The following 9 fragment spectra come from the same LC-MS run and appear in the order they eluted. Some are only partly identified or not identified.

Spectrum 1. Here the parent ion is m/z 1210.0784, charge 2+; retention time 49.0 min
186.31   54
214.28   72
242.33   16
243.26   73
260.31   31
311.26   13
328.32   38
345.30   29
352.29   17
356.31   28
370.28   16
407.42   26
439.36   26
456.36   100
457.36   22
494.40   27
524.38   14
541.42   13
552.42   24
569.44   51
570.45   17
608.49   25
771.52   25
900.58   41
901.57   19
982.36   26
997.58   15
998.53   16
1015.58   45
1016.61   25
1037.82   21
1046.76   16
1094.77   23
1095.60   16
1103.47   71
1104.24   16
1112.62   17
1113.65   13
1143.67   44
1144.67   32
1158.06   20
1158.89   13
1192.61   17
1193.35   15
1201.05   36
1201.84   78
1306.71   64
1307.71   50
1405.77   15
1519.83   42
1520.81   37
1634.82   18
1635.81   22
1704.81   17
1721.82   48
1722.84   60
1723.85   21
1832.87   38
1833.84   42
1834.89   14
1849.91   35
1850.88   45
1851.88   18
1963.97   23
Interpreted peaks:
  260.31 y2
  407.42 y3
  494.40 y4
  608.49 y5
  771.52 y6
  900.58 y7
  1015.58 y8
  1143.67 y9
  1306.71 y10
  1405.77 y11
  1520.81 y12
  1635.81 y13
  1722.84 y14
  1850.88 y15
  1963.97 y16
  1046.76 y17 2+
  1103.47 y18 2+
  214.28 b2
  328.32 b3
  456.36 b4
  569.44 b5
  1113.65 b10
  1519.83 b13
  242.33 y2-H2O
  243.26 y2-NH3
  998.53 y8-NH3
  1704.81 y14-H2O
  1037.82 y17-H2O 2+
  1094.77 y18-H2O 2+
  311.26 b3-NH3
  439.36 b4-NH3
  552.42 b5-NH3
  186.31 a2
  541.42 a5
  997.58 y8-H2O or b9-NH3
  1201.05 precursor-H2O 2+
  457.36 b4 iso1
  570.45 b5 iso1
  901.57 y7 iso1
  1016.61 y8 iso1
  1144.67 y9 iso1
  1307.71 y10 iso1
  1723.85 y14 iso1
  1851.88 y15 iso1
Best candidate: NVNQIQSDN[Deamidated]VYKDEYNSFLK, probability 70%; alternatively NVNQIQ[Deamidated]SDNVYKDEYNSFLK, probability 10%
From protein: Nebulin (NEB, P20929)

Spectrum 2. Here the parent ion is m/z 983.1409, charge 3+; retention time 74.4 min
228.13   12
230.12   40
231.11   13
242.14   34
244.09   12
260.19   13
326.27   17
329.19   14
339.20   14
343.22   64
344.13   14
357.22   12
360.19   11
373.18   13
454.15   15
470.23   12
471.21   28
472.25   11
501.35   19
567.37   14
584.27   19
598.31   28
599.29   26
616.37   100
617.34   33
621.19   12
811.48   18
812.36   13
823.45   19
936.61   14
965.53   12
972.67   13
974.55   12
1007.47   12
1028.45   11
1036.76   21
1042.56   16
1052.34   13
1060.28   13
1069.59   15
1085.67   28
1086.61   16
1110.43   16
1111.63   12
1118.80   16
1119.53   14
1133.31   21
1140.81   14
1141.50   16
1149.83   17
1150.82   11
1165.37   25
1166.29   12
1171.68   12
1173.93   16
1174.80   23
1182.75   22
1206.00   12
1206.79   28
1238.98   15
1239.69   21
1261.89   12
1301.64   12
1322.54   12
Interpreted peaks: -
Best candidate: unassigned

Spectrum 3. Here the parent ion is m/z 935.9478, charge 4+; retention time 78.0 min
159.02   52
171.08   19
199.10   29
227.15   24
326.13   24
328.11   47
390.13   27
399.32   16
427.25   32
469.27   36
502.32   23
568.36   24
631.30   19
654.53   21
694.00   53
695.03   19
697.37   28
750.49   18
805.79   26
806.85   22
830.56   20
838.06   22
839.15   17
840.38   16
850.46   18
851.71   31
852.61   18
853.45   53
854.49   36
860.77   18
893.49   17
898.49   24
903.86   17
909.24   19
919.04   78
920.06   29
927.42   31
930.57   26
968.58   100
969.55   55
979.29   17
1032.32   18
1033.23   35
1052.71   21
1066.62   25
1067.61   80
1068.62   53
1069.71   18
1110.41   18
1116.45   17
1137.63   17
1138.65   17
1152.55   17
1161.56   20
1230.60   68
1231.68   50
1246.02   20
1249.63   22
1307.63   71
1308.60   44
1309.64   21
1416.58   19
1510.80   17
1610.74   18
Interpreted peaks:
  469.27 y4
  568.36 y5
  697.37 y6
  853.45 y8
  1067.61 y10
  1230.60 y11
  1416.58 y12
  1138.65 y30 3+
  199.10 b2
  328.11 b3
  427.25 b4
  631.30 b6
  1610.74 b15
  805.79 b15 2+
  919.04 b17 2+
  171.08 a2
  968.58 y9 or b18 2+
  159.02 W immonium
  1068.62 y10 iso1
  1231.68 y11 iso1
Best candidate: TPEVTCVVVDVSHEDPEVQFNWYVDGVEVHNAK, probability 90%
From protein: Immunoglobulin heavy constant gamma 2 (IGHG2, P01859)

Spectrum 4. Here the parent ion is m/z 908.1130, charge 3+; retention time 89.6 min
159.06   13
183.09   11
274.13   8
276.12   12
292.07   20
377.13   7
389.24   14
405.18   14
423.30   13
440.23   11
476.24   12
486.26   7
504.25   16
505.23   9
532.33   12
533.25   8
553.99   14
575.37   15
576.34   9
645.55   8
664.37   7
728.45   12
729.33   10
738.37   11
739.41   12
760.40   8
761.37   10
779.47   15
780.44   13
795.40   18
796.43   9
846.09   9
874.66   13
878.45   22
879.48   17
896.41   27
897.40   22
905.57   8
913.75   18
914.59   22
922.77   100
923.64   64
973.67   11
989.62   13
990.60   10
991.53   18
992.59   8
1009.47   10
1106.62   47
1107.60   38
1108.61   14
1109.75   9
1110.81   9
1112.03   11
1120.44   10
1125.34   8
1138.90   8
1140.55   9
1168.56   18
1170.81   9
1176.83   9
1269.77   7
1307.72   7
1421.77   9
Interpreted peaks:
  276.12 y2
  389.24 y3
  575.37 y4
  738.37 y5
  795.40 y6
  896.41 y7
  1009.47 y8
  1106.62 y9
  553.99 y9 2+
  1307.72 y12
  1421.77 y13
  922.77 y17 2+
  292.07 b3
  405.18 b4
  504.25 b5
  878.45 b8
  991.53 y8-H2O
  645.55 y12-H2O 2+
  274.13 b3-H2O
  486.26 b5-H2O
  377.13 a4
  476.24 a5
  913.75 b18 2+ or y17-H2O 2+
  159.06 W immonium
  796.43 y6 iso1
  1107.60 y9 iso1
Best candidate: GSM[Oxidation]LVSWTPPLDNGGSPITGYWLEK via the M+1 peak, probability 55%; alternatively GSM[Oxidation]LVSWTPPLDN[Deamidated]GGSPITGYWLEK, probability 25%

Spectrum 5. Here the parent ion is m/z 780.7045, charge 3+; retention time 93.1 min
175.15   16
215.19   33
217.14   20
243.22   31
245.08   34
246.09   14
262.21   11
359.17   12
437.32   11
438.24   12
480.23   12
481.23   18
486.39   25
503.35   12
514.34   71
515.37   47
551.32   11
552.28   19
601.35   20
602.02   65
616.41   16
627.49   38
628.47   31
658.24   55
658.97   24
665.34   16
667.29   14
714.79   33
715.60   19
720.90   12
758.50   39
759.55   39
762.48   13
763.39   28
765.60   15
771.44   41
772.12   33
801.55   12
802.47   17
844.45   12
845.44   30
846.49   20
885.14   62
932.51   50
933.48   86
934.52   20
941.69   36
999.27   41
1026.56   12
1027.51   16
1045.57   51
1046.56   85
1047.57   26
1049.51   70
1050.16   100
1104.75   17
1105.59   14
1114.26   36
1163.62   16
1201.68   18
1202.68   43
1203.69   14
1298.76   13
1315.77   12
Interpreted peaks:
  175.15 y1
  503.35 y4
  616.41 y5
  844.45 y7
  720.90 y12 2+
  885.14 y15 2+
  941.69 y16 2+
  999.27 y17 2+
  1049.51 y18 2+
  1114.26 y19 2+
  243.22 b2
  215.19 a2
Best candidate: LETDISQIQGEMEDIIQEAR with a sodium ion in place of a proton (+21.982 Da) (unlocalised), probability 90%
From protein: Myosin-1 (MYH1, P12882)

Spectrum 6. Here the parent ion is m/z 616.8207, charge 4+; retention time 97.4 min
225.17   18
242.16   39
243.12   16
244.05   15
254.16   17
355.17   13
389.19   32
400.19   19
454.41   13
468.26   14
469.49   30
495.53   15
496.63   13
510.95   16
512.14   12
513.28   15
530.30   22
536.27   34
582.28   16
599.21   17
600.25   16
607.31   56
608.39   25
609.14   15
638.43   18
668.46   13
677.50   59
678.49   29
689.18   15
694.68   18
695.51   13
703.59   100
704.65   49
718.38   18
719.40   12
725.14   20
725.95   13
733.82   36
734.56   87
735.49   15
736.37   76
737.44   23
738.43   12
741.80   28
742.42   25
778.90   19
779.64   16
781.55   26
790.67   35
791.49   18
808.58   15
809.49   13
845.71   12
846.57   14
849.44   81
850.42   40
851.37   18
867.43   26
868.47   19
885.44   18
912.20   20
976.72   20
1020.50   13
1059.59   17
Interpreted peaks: -
Best candidate: none found

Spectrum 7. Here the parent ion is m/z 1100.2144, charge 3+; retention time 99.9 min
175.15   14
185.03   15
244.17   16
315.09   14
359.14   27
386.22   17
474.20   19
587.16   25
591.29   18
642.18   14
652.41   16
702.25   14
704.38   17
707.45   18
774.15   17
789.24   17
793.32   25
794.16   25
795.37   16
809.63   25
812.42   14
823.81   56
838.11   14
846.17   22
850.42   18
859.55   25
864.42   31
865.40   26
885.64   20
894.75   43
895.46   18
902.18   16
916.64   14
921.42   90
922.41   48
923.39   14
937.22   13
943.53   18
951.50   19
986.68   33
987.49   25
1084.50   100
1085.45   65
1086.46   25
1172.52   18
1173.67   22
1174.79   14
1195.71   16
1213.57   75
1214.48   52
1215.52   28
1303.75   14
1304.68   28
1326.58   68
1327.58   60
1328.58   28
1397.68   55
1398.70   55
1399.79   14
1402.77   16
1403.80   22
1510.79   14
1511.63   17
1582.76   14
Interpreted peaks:
  175.15 y1
  359.14 y3
  474.20 y4
  793.32 y7
  864.42 y8
  921.42 y9
  1084.50 y10
  1213.57 y11
  1326.58 y12
  1397.68 y13
  1510.79 y14
  591.29 b6
  704.38 b7
  1172.52 b13
  587.16 b13 2+
  1303.75 b14
  652.41 b14 2+
  1402.77 b15
  823.81 b17 2+
  894.75 b19 2+
  951.50 b20 2+
  885.64 b19-H2O 2+
  1403.80 b29-H2O 2+
  850.42 b18-NH3 2+ or b18-H2O 2+
  986.68 b21 2+ or b11
  922.41 y9 iso1
  1085.45 y10 iso1
  1214.48 y11 iso1
  1327.58 y12 iso1
  1398.70 y13 iso1
Best candidate: VLGAHILGPGAGEMVNEAALALEYGASCEDIAR via the M+1 peak, probability 60%; alternatively VLGAHILGPGAGEMVN[+0.9840]EAALALEYGASCEDIAR, probability 15%

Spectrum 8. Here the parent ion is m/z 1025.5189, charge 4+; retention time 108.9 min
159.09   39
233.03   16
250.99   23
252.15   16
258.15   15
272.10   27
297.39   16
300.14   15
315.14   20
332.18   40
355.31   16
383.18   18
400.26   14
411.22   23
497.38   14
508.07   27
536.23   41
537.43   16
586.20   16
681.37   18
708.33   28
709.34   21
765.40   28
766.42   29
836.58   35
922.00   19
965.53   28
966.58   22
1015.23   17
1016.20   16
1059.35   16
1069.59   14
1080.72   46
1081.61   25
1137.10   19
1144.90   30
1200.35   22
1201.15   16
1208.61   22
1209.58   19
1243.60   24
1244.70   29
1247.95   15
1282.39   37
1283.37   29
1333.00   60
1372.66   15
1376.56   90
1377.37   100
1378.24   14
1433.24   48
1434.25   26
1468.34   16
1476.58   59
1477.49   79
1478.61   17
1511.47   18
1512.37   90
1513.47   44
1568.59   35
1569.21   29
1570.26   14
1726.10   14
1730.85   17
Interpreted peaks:
  411.22 y3
  708.33 y6
  765.40 y7
  383.18 y7 2+
  836.58 y8
  965.53 y9
  1243.60 y11
  1372.66 y12
  922.00 y16 2+
  1015.23 y17 2+
  1208.61 y20 2+
  1282.39 y21 2+
  1333.00 y22 2+
  1376.56 y23 2+
  1476.58 y25 2+
  1568.59 y27 2+
  250.99 b2
  536.23 b4
  233.03 b2-H2O
  332.18 b3-H2O
  1080.72 y18 2+ or y10
  1144.90 y19 2+ or y31-H2O 3+
  159.09 W immonium
Best candidate: YSVWIGGSILASLSTFQQMWITKQEYDEAGPSIVHR via the M+1 peak, probability 55%; alternatively YSVWIGGSILASLSTFQQ[Deamidated]MWITKQEYDEAGPSIVHR, probability 15%; alternatively YSVWIGGSILASLSTFQQMWITKQ[Deamidated]EYDEAGPSIVHR, probability 10%; alternatively YSVWIGGSILASLSTFQ[Deamidated]QMWITKQEYDEAGPSIVHR, probability 10%
From protein: Actin, alpha skeletal muscle (ACTA1, P68133)

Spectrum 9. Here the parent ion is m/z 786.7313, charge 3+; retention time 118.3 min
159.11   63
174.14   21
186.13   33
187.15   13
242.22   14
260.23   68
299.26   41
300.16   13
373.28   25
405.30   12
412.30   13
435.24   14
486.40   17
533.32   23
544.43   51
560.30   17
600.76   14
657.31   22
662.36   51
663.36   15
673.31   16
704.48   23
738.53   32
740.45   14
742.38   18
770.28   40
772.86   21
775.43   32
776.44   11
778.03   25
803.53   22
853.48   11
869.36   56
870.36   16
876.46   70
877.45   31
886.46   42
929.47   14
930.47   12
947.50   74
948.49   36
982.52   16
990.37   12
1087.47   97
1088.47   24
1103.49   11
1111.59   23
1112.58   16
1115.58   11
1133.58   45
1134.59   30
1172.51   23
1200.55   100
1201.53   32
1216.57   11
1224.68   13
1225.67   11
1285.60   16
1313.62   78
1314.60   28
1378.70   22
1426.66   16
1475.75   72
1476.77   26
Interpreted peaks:
  405.30 y3
  533.32 y4
  662.36 y5
  775.43 y6
  876.46 y7
  947.50 y8
  1133.58 y9
  186.13 b2
  299.26 b3
  412.30 b4
  740.45 b7
  853.48 b8
  982.52 b9
  1111.59 b10
  1224.68 b11
  929.47 y8-H2O
  1115.58 y9-H2O
  159.11 W immonium
  663.36 y5 iso1
  776.44 y6 iso1
  877.45 y7 iso1
  948.49 y8 iso1
  1112.58 b10 iso1
  1134.59 y9 iso1
  1225.67 b11 iso1
Best candidate: ANLLQAEIEELWATLEQTER via the M+1 peak, probability 60%; alternatively ANLLQ[Deamidated]AEIEELWATLEQTER, probability 5%

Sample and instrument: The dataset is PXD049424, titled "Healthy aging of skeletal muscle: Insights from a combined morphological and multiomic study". Derived from Homo sapiens. Label-free proteomic profiling of healthy human skeletal muscle biopsies from two groups, to describe molecular differences in muscle under physiological conditions. The proteomes of the two groups were compared as part of a combined morphological, transcriptomic and proteomic study. Conditions of this sample: material: skeletal muscle biopsy; clinical group: healthy (no neuromuscular disorder); extract: whole tissue protein lysate, tryptic digest. enzyme=trypsin. The measurements used Orbitrap Fusion Lumos as the mass spectrometer and HCD for fragmentation. Fragment tolerance: 0.5 m/z.